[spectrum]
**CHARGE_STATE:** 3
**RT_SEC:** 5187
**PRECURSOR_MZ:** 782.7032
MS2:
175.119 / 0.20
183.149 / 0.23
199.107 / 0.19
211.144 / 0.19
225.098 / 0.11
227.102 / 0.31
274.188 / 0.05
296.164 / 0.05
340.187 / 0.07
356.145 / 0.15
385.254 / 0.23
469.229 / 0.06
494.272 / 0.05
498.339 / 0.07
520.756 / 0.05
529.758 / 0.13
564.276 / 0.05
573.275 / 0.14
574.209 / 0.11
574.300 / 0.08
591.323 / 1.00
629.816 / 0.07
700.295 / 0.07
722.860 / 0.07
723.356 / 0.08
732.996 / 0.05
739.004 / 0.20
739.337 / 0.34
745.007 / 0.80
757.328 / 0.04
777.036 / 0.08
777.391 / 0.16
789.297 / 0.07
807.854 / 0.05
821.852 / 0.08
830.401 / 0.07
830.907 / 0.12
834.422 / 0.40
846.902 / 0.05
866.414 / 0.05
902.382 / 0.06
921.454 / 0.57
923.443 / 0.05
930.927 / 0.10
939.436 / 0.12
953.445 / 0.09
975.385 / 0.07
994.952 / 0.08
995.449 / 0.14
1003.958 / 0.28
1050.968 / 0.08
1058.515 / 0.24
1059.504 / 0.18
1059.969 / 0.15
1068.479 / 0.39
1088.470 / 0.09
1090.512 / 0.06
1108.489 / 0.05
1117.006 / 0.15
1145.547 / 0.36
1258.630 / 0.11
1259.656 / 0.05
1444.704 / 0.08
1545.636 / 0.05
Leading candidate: LPEEW[Dioxidation]SQWLSHSGWPGYVR
Estimated confidence: 0.90
Modifications: dioxidation on W5
Elemental formula: C109H148N28O31
Theoretical neutral mass: 2345.0865 Da
Matched intensity: 81%
Bond coverage: 16 of 18
Source protein: Heat shock protein beta-1 (HSPB1, Q3T149)
Species: Bos taurus
Measured neutral mass: 2345.088 Da
Ion assignments: 591.323 y5, 745.007 y18^3, 921.454 y8, 834.422 y7, 1068.479 y17^2, 1145.547 y10, 227.102 int PE, 1003.958 y16^2, 1058.515 y9, 183.149 a2, 175.119 y1, 199.107 int PE-28, 211.144 b2, 777.391 y6, 1117.006 y18^2, 356.145 int PEE, 1059.969 y17-17^2, 995.449 y16-17^2, 573.275 y10^2, 529.758 y9^2, 939.436 y15^2, 830.907 y14^2 iso1, 1258.630 y11, 225.098 int SH, 574.209 int PEEW[Dioxidation], 930.927 y15-17^2, 1088.470 b8, 574.300 y5-17, 994.952 y16-18^2, 1444.704 y12, 777.036 p-17^3, 723.356 y12^2 iso1, 722.860 y12^2, 340.187 b3, 830.401 y14^2, 629.816 y11^2, 902.382 b7, 469.229 b4, 274.188 y2, 520.756 y9-18^2, 1108.489 y18-17^2, 494.272 y4, 296.164 y5^2, 564.276 y10-18^2

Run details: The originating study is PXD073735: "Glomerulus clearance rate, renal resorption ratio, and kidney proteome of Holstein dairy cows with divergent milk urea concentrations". Species: Bos taurus. Recorded for this sample: strain: German Holstein; material: kidney cortex and medulla; medium: total mixed ration, 15% crude protein. Enzyme used for proteolysis: trypsin. The spectra were recorded on Q Exactive HF.